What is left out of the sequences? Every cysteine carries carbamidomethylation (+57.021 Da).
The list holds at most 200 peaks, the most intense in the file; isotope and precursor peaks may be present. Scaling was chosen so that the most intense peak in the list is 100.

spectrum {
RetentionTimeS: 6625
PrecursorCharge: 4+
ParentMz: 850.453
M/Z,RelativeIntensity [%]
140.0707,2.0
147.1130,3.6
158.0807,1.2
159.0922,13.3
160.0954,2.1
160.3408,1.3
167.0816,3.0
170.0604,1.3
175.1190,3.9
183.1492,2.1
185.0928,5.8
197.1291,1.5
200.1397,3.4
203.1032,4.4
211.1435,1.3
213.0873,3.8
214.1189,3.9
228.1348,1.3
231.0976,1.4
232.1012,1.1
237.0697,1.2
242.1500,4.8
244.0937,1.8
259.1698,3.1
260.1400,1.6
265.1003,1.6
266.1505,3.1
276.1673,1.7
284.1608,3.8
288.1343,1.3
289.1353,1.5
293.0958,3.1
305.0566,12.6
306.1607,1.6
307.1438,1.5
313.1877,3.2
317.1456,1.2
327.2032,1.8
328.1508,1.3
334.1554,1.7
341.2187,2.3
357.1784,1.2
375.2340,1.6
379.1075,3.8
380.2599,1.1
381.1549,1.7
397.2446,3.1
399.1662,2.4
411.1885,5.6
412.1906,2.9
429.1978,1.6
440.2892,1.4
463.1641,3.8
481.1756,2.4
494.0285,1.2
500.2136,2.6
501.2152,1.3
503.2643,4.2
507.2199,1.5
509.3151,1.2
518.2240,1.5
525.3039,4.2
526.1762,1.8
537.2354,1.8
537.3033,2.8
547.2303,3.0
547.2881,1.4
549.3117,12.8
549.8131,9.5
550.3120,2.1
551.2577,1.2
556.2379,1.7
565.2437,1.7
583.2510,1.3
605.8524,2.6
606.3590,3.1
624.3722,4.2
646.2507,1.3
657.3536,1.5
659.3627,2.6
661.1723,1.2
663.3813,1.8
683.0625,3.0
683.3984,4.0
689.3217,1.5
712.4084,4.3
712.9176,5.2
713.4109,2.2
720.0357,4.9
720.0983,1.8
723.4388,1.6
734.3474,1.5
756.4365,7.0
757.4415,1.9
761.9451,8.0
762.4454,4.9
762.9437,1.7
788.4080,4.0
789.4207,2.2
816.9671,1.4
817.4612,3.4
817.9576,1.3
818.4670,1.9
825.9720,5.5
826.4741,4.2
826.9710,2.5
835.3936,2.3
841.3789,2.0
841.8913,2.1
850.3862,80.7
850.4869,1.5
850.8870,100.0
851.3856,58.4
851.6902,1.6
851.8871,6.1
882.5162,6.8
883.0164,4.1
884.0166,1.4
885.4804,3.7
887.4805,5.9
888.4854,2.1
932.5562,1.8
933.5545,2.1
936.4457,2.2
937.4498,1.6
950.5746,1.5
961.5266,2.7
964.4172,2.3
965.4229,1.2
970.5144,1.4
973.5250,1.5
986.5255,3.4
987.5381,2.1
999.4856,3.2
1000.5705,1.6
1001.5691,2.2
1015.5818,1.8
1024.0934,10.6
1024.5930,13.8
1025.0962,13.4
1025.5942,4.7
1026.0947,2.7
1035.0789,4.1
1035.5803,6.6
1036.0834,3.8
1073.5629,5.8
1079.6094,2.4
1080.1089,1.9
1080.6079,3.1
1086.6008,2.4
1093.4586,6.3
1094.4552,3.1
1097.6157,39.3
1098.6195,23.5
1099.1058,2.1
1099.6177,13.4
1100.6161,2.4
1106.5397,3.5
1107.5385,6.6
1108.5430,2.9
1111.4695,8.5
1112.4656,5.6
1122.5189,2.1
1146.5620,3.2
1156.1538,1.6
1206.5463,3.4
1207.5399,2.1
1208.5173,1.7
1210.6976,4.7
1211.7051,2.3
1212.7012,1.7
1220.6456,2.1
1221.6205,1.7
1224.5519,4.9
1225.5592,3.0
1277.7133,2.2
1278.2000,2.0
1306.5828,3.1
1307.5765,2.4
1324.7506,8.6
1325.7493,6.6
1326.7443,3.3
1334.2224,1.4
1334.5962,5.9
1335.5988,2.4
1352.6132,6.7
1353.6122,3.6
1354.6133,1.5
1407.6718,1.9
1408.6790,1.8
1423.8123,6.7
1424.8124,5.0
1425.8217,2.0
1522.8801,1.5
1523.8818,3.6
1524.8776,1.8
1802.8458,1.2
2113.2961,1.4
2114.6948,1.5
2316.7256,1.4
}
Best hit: ETWTTNINEIQPSVLQVVNLPIVERPVCK with a sodium ion in place of a proton (+21.982 Da) (unlocalised), probability 0.90
Protein's organism: Mus musculus
Measured neutral mass: 3397.783 Da
Annotated peaks: 147.1130 = y1, 307.1438 = y2, 503.2643 = y4, 659.3627 = y5, 788.4080 = y6, 887.4805 = y7, 1000.5705 = y8, 1097.6157 = y9, 549.3117 = y9²⁺, 1210.6976 = y10, 605.8524 = y10²⁺, 1324.7506 = y11, 1423.8123 = y12, 712.4084 = y12²⁺, 1522.8801 = y13, 761.9451 = y13²⁺, 825.9720 = y14²⁺, 882.5162 = y15²⁺, 1024.0934 = y18²⁺, 683.0625 = y18³⁺, 231.0976 = b2, 518.2240 = b4, 1111.4695 = b9, 1224.5519 = b10, 1352.6132 = b11, 289.1353 = y2-H2O, 1079.6094 = y9-H2O, 816.9671 = y14-H2O²⁺, 817.4612 = y14-NH3²⁺, 1015.5818 = y18-NH3²⁺, 213.0873 = b2-H2O, 399.1662 = b3-H2O, 500.2136 = b4-H2O, 1093.4586 = b9-H2O, 1206.5463 = b10-H2O, 1334.5962 = b11-H2O, 203.1032 = a2, 167.0816 = int. PS-H2O, 183.1492 = int. LP-CO, 185.0928 = int. PS, 197.1291 = int. PV, 200.1397 = int. NI-CO, 211.1435 = int. LP, 214.1189 = int. VN, 228.1348 = int. NI, 242.1500 = int. IQ, 260.1400 = int. TW-CO, 266.1505 = int. PSV-H2O, 284.1608 = int. PSV, 288.1343 = int. TW, 313.1877 = int. VVN, 317.1456 = int. TTN, 327.2032 = int. QVV, 341.2187 = int. VLQ, 397.2446 = int. PSVL, 440.2892 = int. VLQV, 507.2199 = int. NE[Cation:Na]IQ, 525.3039 = int. PSVLQ, 624.3722 = int. PSVLQV, 159.0922 = imm. W, 160.0954 = imm. W iso1, 501.2152 = b4-H2O iso1, 549.8131 = y9²⁺ iso1, 550.3120 = y9²⁺ iso2, 606.3590 = y10²⁺ iso1, 683.3984 = y18³⁺ iso1, 762.4454 = y13²⁺ iso1, 762.9437 = y13²⁺ iso2, 817.9576 = y14-NH3²⁺ iso1, 826.4741 = y14²⁺ iso1, 826.9710 = y14²⁺ iso2, 883.0164 = y15²⁺ iso1, 888.4854 = y7 iso1, 1024.5930 = y18²⁺ iso1, 1025.0962 = y18²⁺ iso2, 1025.5942 = y18²⁺ iso3, 1080.6079 = y9-H2O iso1, 1094.4552 = b9-H2O iso1, 1098.6195 = y9 iso1, 1099.6177 = y9 iso2, 1100.6161 = y9 iso3, 1112.4656 = b9 iso1, 1207.5399 = b10-H2O iso1, 1211.7051 = y10 iso1, 1212.7012 = y10 iso2, 1225.5592 = b10 iso1, 1325.7493 = y11 iso1, 1326.7443 = y11 iso2, 1335.5988 = b11-H2O iso1, 1353.6122 = b11 iso1, 1354.6133 = b11 iso2, 1424.8124 = y12 iso1, 1425.8217 = y12 iso2

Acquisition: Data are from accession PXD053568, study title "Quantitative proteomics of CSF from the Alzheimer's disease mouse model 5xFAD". The biological material was derived from Mus musculus. Recorded for this sample: material: cerebrospinal fluid. Cleaved with trypsin. Fragmentation by HCD; spectra measured on Q Exactive HF.